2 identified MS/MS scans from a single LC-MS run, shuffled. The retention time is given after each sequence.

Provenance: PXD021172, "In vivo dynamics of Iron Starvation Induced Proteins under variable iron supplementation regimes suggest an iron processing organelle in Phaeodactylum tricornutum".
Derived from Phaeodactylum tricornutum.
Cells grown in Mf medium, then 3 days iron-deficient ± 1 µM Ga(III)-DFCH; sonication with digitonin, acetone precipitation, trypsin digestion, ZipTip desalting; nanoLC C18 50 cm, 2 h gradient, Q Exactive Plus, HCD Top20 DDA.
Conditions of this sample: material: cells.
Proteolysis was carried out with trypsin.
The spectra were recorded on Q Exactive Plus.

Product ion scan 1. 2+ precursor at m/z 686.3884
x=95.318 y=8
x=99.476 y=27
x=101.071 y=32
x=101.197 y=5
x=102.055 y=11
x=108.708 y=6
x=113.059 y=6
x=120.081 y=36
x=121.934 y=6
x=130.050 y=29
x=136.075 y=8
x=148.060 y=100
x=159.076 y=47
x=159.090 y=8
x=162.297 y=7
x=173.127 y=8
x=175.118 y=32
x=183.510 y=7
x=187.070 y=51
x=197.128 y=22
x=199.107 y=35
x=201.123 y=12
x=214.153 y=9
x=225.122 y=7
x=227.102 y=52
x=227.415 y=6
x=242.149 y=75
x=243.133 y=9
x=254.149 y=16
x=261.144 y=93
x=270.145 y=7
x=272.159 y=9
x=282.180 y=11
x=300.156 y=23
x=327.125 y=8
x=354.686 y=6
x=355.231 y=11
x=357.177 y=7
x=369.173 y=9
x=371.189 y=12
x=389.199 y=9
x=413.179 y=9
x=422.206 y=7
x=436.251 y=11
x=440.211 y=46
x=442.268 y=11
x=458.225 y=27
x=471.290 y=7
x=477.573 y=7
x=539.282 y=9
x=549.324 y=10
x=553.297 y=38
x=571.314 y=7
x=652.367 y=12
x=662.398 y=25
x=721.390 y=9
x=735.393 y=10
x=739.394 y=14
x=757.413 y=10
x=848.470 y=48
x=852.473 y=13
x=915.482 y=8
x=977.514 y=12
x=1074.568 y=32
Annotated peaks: y1 (148.060), y2 (261.144), y3 (389.199), b2 (187.070), b3 (300.156), b4 (357.177), b5 (458.225), b6 (571.314), b8 (757.413), y1-H2O (130.050), y2-H2O (243.133), y3-H2O (371.189), b5-H2O (440.211), b6-H2O (553.297), b7-H2O (652.367), b8-H2O (739.394), b9-H2O (852.473), a2 (159.076), a3 (272.159), SI-CO internal (173.127), SI internal (201.123), LQ-CO internal (214.153), LQ internal (242.149), ILQ internal (355.231), SILQ internal (442.268), Imm-Q (101.071), Imm-E (102.055)
Proposed peptides:
- N[Deamidated]ALGTIVSILQIE	near certain, 99%
Retention time: 107.0 min

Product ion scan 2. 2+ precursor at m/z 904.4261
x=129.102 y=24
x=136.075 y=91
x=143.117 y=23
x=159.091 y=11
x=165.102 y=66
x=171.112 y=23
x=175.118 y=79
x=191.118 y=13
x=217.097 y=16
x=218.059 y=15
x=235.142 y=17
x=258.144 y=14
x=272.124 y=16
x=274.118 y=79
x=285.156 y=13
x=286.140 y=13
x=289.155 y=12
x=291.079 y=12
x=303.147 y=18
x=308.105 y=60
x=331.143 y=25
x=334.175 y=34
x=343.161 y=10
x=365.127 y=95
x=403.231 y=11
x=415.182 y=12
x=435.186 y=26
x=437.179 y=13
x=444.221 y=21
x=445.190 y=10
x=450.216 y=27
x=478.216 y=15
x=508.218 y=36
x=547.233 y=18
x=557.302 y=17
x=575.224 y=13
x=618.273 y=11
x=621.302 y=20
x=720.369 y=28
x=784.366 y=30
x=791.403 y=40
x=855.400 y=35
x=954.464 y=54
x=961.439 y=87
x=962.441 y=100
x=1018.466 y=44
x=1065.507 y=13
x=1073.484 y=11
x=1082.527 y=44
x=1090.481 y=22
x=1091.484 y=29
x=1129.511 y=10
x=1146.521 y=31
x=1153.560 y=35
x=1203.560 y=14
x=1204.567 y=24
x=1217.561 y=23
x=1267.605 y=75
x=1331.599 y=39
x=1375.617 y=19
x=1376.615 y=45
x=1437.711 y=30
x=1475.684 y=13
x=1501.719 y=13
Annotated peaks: y1 (175.118), y3 (403.231), y8 (961.439), y9 (1090.481), y10 (1203.560), y11 (1375.617), b2 (171.112), b3 (334.175), a2 (143.117), D[Carbamidomethyl]LE internal (415.182), YVD[Carbamidomethyl] internal (435.186), Imm-Y (136.075), y8 iso1 (962.441), y9 iso1 (1091.484)
Proposed peptides:
- AVYVD[Carbamidomethyl]LEPSVC[Carbamidomethyl]DEVR	very likely, 90%
Retention time: 51.1 min